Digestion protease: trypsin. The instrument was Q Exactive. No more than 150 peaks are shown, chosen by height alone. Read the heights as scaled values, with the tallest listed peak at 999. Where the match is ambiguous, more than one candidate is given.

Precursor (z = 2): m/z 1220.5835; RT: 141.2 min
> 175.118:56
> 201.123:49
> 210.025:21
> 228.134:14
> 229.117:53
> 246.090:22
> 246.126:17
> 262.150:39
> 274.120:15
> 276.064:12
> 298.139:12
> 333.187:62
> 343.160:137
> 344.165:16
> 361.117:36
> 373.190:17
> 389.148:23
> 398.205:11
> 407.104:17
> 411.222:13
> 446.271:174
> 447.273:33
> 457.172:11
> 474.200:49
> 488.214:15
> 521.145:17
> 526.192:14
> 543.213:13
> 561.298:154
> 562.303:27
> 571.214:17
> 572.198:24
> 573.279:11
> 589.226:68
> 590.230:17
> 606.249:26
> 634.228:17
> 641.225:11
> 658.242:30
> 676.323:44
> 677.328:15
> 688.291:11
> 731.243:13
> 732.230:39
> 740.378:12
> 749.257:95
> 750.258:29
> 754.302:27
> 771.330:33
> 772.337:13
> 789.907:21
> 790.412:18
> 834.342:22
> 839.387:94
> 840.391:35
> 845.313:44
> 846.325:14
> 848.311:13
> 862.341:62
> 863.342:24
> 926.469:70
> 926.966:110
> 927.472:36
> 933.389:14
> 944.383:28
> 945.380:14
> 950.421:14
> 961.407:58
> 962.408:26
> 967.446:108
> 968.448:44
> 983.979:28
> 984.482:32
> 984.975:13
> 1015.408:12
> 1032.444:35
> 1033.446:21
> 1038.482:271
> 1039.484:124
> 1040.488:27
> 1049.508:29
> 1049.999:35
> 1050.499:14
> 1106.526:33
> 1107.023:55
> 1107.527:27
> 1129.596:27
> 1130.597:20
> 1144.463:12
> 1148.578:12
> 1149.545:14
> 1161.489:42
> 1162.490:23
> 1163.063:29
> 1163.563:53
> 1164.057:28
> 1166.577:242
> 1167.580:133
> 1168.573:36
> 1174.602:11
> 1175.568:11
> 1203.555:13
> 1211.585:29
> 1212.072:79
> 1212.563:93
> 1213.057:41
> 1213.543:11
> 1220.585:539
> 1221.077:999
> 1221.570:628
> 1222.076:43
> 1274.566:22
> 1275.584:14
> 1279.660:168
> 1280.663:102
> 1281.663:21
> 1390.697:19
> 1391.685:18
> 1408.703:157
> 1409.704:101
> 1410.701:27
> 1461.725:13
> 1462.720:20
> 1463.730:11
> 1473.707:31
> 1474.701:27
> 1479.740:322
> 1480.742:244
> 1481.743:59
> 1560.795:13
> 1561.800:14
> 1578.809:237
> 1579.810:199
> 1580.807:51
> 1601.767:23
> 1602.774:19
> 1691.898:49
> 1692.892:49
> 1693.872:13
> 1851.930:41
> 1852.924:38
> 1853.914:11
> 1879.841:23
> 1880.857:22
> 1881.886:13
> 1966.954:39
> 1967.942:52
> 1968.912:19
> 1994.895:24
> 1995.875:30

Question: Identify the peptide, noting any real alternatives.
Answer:
1. DLNMDC(+57.02)IVAEIKAQYDDIASR, 99%

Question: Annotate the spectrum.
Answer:
y1	175.118
a2	201.123
int. LN	228.134
b2	229.117
int. NM	246.090
int. C(+57.02)I-CO	246.126
y2	262.150
int. C(+57.02)I	274.120
int. DC(+57.02)	276.064
y3	333.187
b3	343.160
b3 iso1	344.165
int. NMD	361.117
int. C(+57.02)IV	373.190
int. DC(+57.02)I	389.148
int. MDC(+57.02)	407.104
y4	446.271
y4 iso1	447.273
b4-NH3	457.172
b4	474.200
int. DC(+57.02)IV	488.214
int. NMDC(+57.02)	521.145
y5	561.298
y5 iso1	562.303
b5-H2O	571.214
b5-NH3	572.198
b5	589.226
b5 iso1	590.230
y6	676.323
y6 iso1	677.328
b6-H2O	731.243
b6-NH3	732.230
y13 2+	740.378
b6	749.257
b6 iso1	750.258
y14 2+	789.907
y14 2+ iso1	790.412
a7	834.342
y7	839.387
y7 iso1	840.391
b7-NH3	845.313
b7	862.341
b7 iso1	863.342
y16 2+	926.469
y16 2+ iso1	926.966
y16 2+ iso2	927.472
b8-NH3	944.383
b8-NH3 iso1	945.380
y8-NH3	950.421
b8	961.407
b8 iso1	962.408
y8	967.446
y8 iso1	968.448
y17 2+	983.979
y17 2+ iso1	984.482
y17 2+ iso2	984.975
b9	1032.444
b9 iso1	1033.446
y9	1038.482
y9 iso1	1039.484
y9 iso2	1040.488
y19 2+	1106.526
y19 2+ iso1	1107.023
y19 2+ iso2	1107.527
b10-NH3	1144.463
y10-NH3	1149.545
b10	1161.489
b10 iso1	1162.490
y20 2+	1163.063
y20 2+ iso1	1163.563
y20 2+ iso2	1164.057
y10	1166.577
y10 iso1	1167.580
precursor-NH3 2+	1212.072
precursor-NH3 2+ iso1	1212.563
precursor-NH3 2+ iso2	1213.057
b11	1274.566
y11	1279.660
y11 iso1	1280.663
y11 iso2	1281.663
y12-H2O	1390.697
y12	1408.703
y12 iso1	1409.704
y12 iso2	1410.701
y13-H2O	1461.725
y13-NH3	1462.720
y13-NH3 iso1	1463.730
b13	1473.707
b13 iso1	1474.701
y13	1479.740
y13 iso1	1480.742
y13 iso2	1481.743
y14-H2O	1560.795
y14-H2O iso1	1561.800
y14	1578.809
y14 iso1	1579.810
y14 iso2	1580.807
b14	1601.767
b14 iso1	1602.774
y15	1691.898
y15 iso1	1692.892
y16	1851.930
y16 iso1	1852.924
y16 iso2	1853.914
b16	1879.841
b16 iso1	1880.857
y17	1966.954
y17 iso1	1967.942
b17	1994.895

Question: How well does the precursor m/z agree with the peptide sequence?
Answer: Theoretical m/z = 1220.5778, thus error = +4.7 ppm.

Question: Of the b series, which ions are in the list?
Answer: b2, b3, b4, b5, b6, b7, b8, b9, b10, b11, b13, b14, b16 and b17.

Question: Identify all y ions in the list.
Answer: y1, y2, y3, y4, y5, y6, y7, y8, y9, y10, y11, y12, y13, y14, y15, y16, y17, y19 and y20.